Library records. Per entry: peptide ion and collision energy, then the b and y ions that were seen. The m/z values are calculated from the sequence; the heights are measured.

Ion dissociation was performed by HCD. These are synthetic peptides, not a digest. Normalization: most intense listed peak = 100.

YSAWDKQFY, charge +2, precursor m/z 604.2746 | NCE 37
(182.081 100) = y1
(251.103 60) = b2
(329.150 29) = y2
(585.303 19) = y4
(879.400 19) = b7
(700.330 16) = y5
(457.208 9) = y3
(623.246 9) = b5
(322.140 7) = b3
(508.219 7) = b4
(886.409 7) = y6
(751.341 5) = b6
(957.446 3) = y7
(1026.468 3) = b8
(1044.479 3) = y8

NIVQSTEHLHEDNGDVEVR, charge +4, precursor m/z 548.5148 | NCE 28
(868.895 100) = y15^2
(655.308 72) = y17^3
(228.134 55) = b2
(403.230 27) = y3
(502.298 26) = y4
(274.187 25) = y2
(622.286 21) = y16^3
(825.379 13) = y14^2
(788.390 11) = y7
(579.599 10) = y15^3
(710.334 9) = y12^2
(932.925 9) = y16^2
(774.856 8) = y13^2
(585.263 7) = y10^2
(845.377 7) = b15^2
(903.417 7) = y8
(251.653 6) = y4^2
(674.347 6) = y6
(1032.459 6) = y9
(175.119 5) = y1
(641.805 5) = y11^2
(1169.518 5) = y10
(327.203 4) = b3
(693.003 4) = y18^3
(542.293 3) = b5
(550.589 2) = y14^3

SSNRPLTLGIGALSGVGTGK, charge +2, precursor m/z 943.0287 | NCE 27
(362.203 100) = y4
(1523.854 76) = b16
(1280.732 74) = b13
(1039.589 67) = b10
(605.325 60) = y7
(846.468 56) = y10
(1440.842 48) = y16
(518.293 46) = y6
(445.215 41) = b4
(869.484 37) = b8
(1167.648 32) = b12
(1367.764 32) = b14
(1580.875 32) = b17
(1681.923 32) = b18
(1016.573 31) = y12
(204.134 28) = y2
(305.182 28) = y3
(1424.786 27) = b15
(584.328 23) = b12^2
(640.870 23) = b13^2
(147.113 21) = y1
(718.409 18) = y8
(1096.611 18) = b11
(756.400 15) = b7
(926.505 15) = b9
(869.976 14) = b19^2

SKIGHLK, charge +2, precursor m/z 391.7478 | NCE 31
(567.361 100) = y5
(454.277 44) = y4
(216.134 33) = b2
(147.113 24) = y1
(260.197 19) = y2
(397.256 15) = y3
(348.232 11) = y6^2
(523.299 11) = b5
(329.218 9) = b3
(636.383 6) = b6
(695.456 3) = y6
(262.153 2) = b5^2
(284.184 1) = y5^2

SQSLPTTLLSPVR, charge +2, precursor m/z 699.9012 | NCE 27
(983.588 100) = y9
(216.098 30) = b2
(303.130 22) = b3
(1183.704 18) = y11
(492.298 11) = y9^2
(458.272 9) = y4
(571.356 6) = y5
(416.214 5) = b4
(1096.672 5) = y10
(371.240 4) = y3
(684.440 4) = y6
(548.840 3) = y10^2
(785.488 3) = y7
(886.536 3) = y8
(941.530 1) = b9

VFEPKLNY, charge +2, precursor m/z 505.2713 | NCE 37
(634.356 100) = y5
(247.144 50) = b2
(182.081 42) = y1
(537.303 26) = y4
(296.124 14) = y2
(409.208 10) = y3
(763.398 9) = y6
(910.467 5) = y7
(601.334 4) = b5
(317.682 3) = y5^2
(714.419 3) = b6

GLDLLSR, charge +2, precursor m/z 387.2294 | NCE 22
(603.346 100) = y5
(375.235 28) = y3
(171.113 23) = b2
(488.319 22) = y4
(286.140 18) = b3
(262.151 11) = y2
(399.224 4) = b4
(175.119 2) = y1
(358.719 1) = y6^2

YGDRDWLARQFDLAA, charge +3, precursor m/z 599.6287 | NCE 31
(762.355 100) = b12^2
(818.897 43) = b13^2
(854.416 16) = b14^2
(161.092 11) = y2
(607.247 2) = b5
(704.841 2) = b11^2
(567.278 1) = b9^2
(631.307 1) = b10^2
(793.326 1) = b6

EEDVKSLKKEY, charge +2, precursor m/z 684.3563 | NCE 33
(593.819 100) = b10^2
(895.525 83) = y7
(374.119 77) = b3
(767.430 64) = y6
(439.219 62) = y3
(497.800 37) = y8^2
(555.314 37) = y9^2
(567.314 37) = y4
(529.298 30) = b9^2
(182.081 26) = y1
(1057.589 25) = b9
(994.593 24) = y8
(259.092 23) = b2
(448.266 23) = y7^2
(801.399 20) = b7
(1109.620 20) = y9
(473.188 18) = b4
(619.835 18) = y10^2
(680.398 16) = y5
(688.315 16) = b6
(929.494 16) = b8
(311.124 10) = y2
(601.283 5) = b5